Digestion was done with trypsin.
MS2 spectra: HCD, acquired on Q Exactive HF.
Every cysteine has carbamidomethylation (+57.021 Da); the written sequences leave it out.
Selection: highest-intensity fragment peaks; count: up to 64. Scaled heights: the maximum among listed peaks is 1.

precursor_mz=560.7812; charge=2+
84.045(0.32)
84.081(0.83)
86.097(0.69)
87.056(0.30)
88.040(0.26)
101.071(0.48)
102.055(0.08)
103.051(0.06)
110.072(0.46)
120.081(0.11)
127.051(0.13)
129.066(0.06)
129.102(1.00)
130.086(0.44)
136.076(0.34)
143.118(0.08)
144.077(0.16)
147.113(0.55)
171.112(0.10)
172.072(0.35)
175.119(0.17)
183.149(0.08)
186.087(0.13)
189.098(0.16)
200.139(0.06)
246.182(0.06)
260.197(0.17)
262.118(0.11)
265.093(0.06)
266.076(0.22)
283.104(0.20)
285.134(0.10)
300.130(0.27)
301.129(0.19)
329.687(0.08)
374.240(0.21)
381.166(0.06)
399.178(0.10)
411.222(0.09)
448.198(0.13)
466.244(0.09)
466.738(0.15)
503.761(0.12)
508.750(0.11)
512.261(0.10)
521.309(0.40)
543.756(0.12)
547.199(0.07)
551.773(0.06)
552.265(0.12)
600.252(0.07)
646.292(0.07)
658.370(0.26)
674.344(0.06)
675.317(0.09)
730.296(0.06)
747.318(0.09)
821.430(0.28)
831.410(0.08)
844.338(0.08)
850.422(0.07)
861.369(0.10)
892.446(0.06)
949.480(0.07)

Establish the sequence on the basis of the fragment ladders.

Precursor m/z 560.7812, charge 2+, neutral mass 1119.548 Da.

y series read C-terminus first; origin at water plus a proton (19.018):
y1 147.113: +128.095 = K
y2 260.197: +113.084 = L/I
y3 374.240: +114.043 = N
y4 521.309: +147.069 = F
y5 658.370: +137.061 = H
y6 821.430: +163.060 = Y
y7 949.480: +128.050 = Q
Mass difference, last y ion to MH+: 171.08 = a gap consistent with G + N

From the N-terminus, the b series, with one proton (1.007) as its origin:
b2 172.072: +171.065 = a gap consistent with G + N
b3 300.130: +128.058 = Q
b5 600.252: +300.122 = a gap consistent with H + Y, or N + W
b6 747.318: +147.066 = F
b7 861.369: +114.051 = N
Whole peptide (MH+, less water) minus the last b ion: 241.18 = a gap consistent with K + L/I

That gives [171.065 Da]QYHFNLK; these steps do not settle the rest. Mass does not tell L from I, so L stands for either.

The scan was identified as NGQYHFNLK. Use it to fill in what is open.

NG accounts for the 171.065 gap (calc. 171.064).
Peptide mass: 1119.546 Da (calculated).

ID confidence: confident, 99%
Fragment assignments:
- y1 +K, 147.113
- y2 +L, 260.197
- y3 +N, 374.240
- y4 +F, 521.309
- y5 +H, 658.370
- y5 2+, 329.687
- y6 +Y, 821.430
- y6 2+, 411.222
- y7 +Q, 949.480
- y8 2+ +G, 503.761
- b2 +NG, 172.072
- b3 +Q, 300.130
- b5 +YH, 600.252
- b6 +F, 747.318
- b7 +N, 861.369
- y1-H2O, 129.102
- y1-NH3, 130.086
- y7-NH3 2+, 466.738
- b3-NH3, 283.104
- b6-NH3, 730.296
- b7-NH3, 844.338
- a1, 87.056
- a2, 144.077
- prec-H2O 2+, 551.773
- prec-NH3 2+, 552.265
- int(GQ), 186.087
- int(FN), 262.118
- int(HF), 285.134
- int(YH), 301.129
- int(HFN), 399.178
- int(YHF), 448.198
- int(HFNL), 512.261
- imm(Q-NH3), 84.045
- imm(K-NH3), 84.081
- imm(L/I), 86.097
- imm(Q), 101.071
- imm(H), 110.072
- imm(F), 120.081
- imm(Y), 136.076